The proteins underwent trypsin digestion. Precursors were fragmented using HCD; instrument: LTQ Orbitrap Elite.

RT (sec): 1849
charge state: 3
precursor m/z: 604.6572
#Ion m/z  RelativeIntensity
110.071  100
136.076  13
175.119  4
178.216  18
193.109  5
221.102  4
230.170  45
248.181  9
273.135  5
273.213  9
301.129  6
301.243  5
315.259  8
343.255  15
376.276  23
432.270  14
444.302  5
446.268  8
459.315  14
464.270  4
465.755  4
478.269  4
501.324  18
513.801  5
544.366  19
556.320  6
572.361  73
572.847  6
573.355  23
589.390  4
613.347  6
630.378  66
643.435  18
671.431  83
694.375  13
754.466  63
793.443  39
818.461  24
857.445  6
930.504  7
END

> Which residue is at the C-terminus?
Residue: lysine (K).

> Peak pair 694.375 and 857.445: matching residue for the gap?
Taking the difference yields 163.070, in agreement with tyrosine (Y), residue mass 163.063.

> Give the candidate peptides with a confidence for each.
(+229.16)-LTGAVM(+15.99)HYGNM(+15.99)K(+229.16) (high, 99%)

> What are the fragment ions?
Imm-H (110.07); b5 (671.43); b4 (572.36); y4-CH4SO (630.38); b6-CH4SO (754.47); cleaved tag (230.17); y5-CH4SO (793.44); b6 (818.46); y3-CH4SO (573.36); y1 (376.28); a4 (544.37); a5 (643.44); b3 (501.32); b1 (343.26); y2-CH4SO (459.32); y4 (694.38); Imm-Y (136.08); a1 (315.26); y6-CH4SO (930.50); y5 (857.45); int HY (301.13); b2 (444.30); int HY-CO (273.14); b7 2+ (478.27)

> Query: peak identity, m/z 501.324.
The ion b3 accounts for m/z 501.324: the first 3 residues (LTG), charge 1+.